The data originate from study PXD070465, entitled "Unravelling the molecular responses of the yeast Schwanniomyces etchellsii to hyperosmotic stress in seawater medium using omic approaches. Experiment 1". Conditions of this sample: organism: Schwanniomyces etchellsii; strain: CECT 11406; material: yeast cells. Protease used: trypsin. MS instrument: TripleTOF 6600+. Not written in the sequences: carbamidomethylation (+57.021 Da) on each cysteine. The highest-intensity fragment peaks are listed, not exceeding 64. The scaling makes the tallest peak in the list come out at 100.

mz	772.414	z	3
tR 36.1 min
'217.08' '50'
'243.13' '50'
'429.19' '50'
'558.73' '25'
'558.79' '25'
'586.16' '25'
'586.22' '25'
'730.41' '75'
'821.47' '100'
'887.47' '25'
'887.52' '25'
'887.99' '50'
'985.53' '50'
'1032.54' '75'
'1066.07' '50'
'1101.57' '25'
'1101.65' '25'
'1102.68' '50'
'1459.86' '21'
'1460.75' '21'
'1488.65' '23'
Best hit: LADEINTVDDKWNLLPAFLK
Confidence: highly likely, 90%
Modified residues: none
Chemical formula: C107H167N25O32
Calculated mass: 2314.2209 Da
Matched intensity: 29%
Cleavages seen: 6 of 19
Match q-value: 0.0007
Observed mass: 2314.220 Da
Peaks accounted for:
'217.08' '50' (?)
'243.13' '50' (?)
'429.19' '50' (b4)
'558.73' '25' (?)
'558.79' '25' (?)
'586.16' '25' (?)
'586.22' '25' (?)
'730.41' '75' (y12^2)
'821.47' '100' (?)
'887.47' '25' (y15^2)
'887.52' '25' (?)
'887.99' '50' (?)
'985.53' '50' (?)
'1032.54' '75' (?)
'1066.07' '50' (y18^2)
'1101.57' '25' (y19^2)
'1101.65' '25' (y9)
'1102.68' '50' (?)
'1459.86' '21' (?)
'1460.75' '21' (?)
'1488.65' '23' (?)